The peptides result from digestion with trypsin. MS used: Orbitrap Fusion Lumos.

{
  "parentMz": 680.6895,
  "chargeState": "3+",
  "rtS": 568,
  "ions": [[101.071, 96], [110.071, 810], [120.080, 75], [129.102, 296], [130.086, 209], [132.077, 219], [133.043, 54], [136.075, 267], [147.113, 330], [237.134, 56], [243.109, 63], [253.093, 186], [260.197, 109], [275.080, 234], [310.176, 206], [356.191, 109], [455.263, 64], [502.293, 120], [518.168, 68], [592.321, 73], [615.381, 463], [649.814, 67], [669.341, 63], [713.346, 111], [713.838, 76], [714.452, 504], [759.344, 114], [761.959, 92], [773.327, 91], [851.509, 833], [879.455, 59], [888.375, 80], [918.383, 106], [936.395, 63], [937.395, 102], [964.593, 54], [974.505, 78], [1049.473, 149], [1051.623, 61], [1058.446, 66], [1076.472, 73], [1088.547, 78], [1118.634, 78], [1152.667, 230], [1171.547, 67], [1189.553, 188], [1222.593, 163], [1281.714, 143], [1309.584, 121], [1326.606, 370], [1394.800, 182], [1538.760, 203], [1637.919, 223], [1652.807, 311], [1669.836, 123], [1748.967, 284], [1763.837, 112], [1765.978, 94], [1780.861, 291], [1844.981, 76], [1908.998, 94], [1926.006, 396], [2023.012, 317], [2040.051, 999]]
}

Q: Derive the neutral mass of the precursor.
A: The calculation (m/z − 1.00728) × 3 returns 2039.047 Da.

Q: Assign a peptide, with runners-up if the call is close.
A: NC[Carbamidomethyl]QDKLETSLHVLNQIK
Reliability: 99%

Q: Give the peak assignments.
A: 2040.051 [prec] | 851.509 [y(7)] | 110.071 [imm. H] | 714.452 [y(6)] | 615.381 [y(5)] | 1926.006 [y(16)] | 1326.606 [b(11)] | 147.113 [y(1)] | 1652.807 [b(14)] | 129.102 [y(1)-H2O] | 1780.861 [b(15)] | 1748.967 [y(15)-NH3] | 275.080 [b(2)] | 1152.667 [y(10)] | 1637.919 [y(14)] | 130.086 [y(1)-NH3] | 1538.760 [b(13)] | 1189.553 [b(10)] | 1394.800 [y(12)] | 1281.714 [y(11)] | 1309.584 [b(11)-NH3] | 502.293 [y(4)] | 759.344 [b(6)] | 1763.837 [b(15)-NH3] | 713.346 [b(12)²⁺] | 260.197 [y(2)] | 356.191 [internal LNQ] | 101.071 [imm. Q] | 1908.998 [y(16)-NH3] | 1765.978 [y(15)] | 1076.472 [b(9)] | 518.168 [b(4)] | 1171.547 [b(10)-H2O] | 1058.446 [b(9)-H2O] | 455.263 [internal VLNQ] | 243.109 [internal NQ] | 1051.623 [y(9)] | 237.134 [internal HV] | 133.043 [imm. C(cam)] | 964.593 [y(8)]

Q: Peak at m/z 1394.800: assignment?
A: mz=1394.800; ion=y(12); description=the last 12 residues (LETSLHVLNQIK), charge 1+

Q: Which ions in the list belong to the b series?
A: b2, b4, b6, b9, b10, b11, b12, b13, b14 and b15.

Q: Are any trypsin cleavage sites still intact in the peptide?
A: The number of missed sites is 1: after K5.

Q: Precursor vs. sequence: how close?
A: Computed m/z 680.6896, giving -0.1 ppm error.